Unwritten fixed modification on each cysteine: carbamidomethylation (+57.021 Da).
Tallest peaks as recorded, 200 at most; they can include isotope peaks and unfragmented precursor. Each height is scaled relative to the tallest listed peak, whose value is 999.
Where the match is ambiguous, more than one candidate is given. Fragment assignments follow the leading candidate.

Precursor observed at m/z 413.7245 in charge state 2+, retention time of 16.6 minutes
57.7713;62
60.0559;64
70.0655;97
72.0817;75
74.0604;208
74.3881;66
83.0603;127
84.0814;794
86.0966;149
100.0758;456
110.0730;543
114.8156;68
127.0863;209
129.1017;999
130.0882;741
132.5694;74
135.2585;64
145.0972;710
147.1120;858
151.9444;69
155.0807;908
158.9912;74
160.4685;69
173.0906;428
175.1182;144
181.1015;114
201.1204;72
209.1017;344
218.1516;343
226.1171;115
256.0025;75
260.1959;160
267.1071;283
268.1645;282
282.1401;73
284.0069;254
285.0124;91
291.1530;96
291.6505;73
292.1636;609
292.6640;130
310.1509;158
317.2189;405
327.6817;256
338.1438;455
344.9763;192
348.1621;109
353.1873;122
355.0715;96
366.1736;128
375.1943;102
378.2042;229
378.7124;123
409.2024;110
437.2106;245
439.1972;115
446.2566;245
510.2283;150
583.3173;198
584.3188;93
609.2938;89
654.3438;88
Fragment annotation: 147.11 is y1+ +K; 218.15 is y2+ +A; 317.22 is y3+ +V; 446.26 is y4+ +E; 583.32 is y5+ +H; 292.16 is y5++; 654.34 is y6+ +A; 327.68 is y6++; 378.20 is y7++ +T; 173.09 is b2+ +AT; 510.23 is b5+ +AHE; 609.29 is b6+ +V; 129.10 is y1-H2O+; 130.09 is y1-NH3+; 201.12 is y2-NH3+; 155.08 is b2-H2O+; 226.12 is b3-H2O+; 145.10 is a2+; 209.10 is internal AH; 267.11 is internal HE; 310.15 is internal TAH; 338.14 is internal AHE; 348.16 is internal HEV-H2O; 366.17 is internal HEV; 437.21 is internal AHEV; 72.08 is imm(V); 74.06 is imm(T); 84.08 is imm(K-NH3); 110.07 is imm(H); 292.66 is y5++ M+1; 584.32 is y5+ M+1
Putative peptide: ATAHEVAK [almost certain, 99%]
PTMs: none; Chemical formula: C35H59N11O12; Precursor error: -0.0 ppm; Explained intensity: 74%; Cleavages seen: 7 of 7; From protein: Purine nucleoside phosphorylase (SPD_0726, A0A0H2ZMH6); Residues the ladder does not order: none

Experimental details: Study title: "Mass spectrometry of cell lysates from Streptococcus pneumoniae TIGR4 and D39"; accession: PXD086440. The study covers Streptococcus pneumoniae TIGR4 and Streptococcus pneumoniae D39. Recorded for this sample: strain: D39; genotype: wild type; material: cell lysate; extract: size-exclusion fractions 4-5, >10 kDa, SDS-PAGE band. Proteolytic enzyme: trypsin. MS/MS acquired on Q Exactive HF.